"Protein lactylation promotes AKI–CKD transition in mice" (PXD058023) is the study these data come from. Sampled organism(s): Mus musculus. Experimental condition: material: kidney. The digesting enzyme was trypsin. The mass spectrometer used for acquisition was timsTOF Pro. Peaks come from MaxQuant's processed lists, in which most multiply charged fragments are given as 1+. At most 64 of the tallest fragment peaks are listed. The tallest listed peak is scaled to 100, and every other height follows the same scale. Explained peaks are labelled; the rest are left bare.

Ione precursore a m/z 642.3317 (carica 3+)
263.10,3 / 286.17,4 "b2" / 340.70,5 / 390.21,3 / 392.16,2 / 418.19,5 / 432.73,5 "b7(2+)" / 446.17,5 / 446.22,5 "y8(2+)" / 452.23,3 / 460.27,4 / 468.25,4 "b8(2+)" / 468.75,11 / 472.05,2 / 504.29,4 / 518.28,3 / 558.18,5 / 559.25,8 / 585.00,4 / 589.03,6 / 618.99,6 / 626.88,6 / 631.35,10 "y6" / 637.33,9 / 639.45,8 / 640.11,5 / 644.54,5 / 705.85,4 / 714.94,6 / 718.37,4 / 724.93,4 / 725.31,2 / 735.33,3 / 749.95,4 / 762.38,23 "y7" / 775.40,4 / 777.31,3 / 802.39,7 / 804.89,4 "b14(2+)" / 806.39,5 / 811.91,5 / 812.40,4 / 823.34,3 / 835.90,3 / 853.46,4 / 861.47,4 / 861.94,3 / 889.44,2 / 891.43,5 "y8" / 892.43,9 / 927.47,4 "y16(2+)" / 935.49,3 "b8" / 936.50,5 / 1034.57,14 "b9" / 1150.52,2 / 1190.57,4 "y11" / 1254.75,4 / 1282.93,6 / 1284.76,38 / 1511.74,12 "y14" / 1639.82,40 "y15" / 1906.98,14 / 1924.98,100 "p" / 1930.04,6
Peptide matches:
- AK[hydroxyisobutyryl]QALHEAVEMDQAIGK 90%
Share of listed intensity explained: 46%
Backbone bonds with an ion: 10 of 16
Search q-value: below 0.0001
Neutral mass: 1923.973 Da
Residues whose order the peaks leave open: A4-H6, D12-A14, I15-K17